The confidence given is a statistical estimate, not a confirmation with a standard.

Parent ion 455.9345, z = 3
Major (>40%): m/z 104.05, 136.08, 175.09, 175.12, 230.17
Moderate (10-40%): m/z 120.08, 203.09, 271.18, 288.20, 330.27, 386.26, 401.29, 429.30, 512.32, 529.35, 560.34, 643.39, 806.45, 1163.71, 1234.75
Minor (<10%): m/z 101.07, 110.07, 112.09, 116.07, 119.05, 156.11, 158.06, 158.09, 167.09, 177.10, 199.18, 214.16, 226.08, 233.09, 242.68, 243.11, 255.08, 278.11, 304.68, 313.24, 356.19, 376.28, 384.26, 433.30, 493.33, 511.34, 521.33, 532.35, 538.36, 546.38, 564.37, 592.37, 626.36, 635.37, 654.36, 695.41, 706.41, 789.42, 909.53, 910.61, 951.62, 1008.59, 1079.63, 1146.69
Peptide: MAK(tmt)YNQLLR [firm, 99%]
Matched intensity: 81% | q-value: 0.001 | From protein: Enolase (eno, Q0KCE2) | Taxon: Cupriavidus necator | Measured neutral mass: 1364.782 Da
What each peak is: 230.17 cleaved tag, 136.08 Y immonium, 175.12 y1, 104.05 M immonium, 175.09 a2, 560.34 b3, 1163.71 y7, 529.35 y4, 1234.75 y8, 429.30 int. AK(tmt), 643.39 y5, 401.29 y3, 288.20 y2, 806.45 y6, 203.09 b2, 271.18 y2-NH3, 512.32 y4-NH3, 511.34 y4-H2O, 626.36 y5-NH3, 158.09 y1-NH3, 101.07 Q immonium, 532.35 a3, 243.11 int. NQ, 1146.69 y7-NH3, 706.41 int. AK(tmt)YN, 493.33 int. K(tmt)Y-CO, 635.37 int. K(tmt)YN, 592.37 int. AK(tmt)Y, 521.33 int. K(tmt)Y, 112.09 R-NH3 immonium, 278.11 int. YN, 789.42 y6-NH3, 356.19 int. NQL, 384.26 y3-NH3

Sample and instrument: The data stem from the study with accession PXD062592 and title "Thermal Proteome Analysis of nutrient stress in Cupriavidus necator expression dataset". The sample was sourced from Cupriavidus necator H16. Cells lysed in urea or heated over a 30–100 °C gradient then lysed; tryptic digestion, TMT-10plex labelling for thermal profiling; nano-LC C18, 300 min gradient; Q Exactive positive mode, top-12 DDA HCD; MaxQuant search. Conditions of this sample: strain: H16; material: cells. Protease used: trypsin. Mass spectrometer: Q Exactive. Peaks come from MaxQuant's processed lists, in which most multiply charged fragments are given as 1+.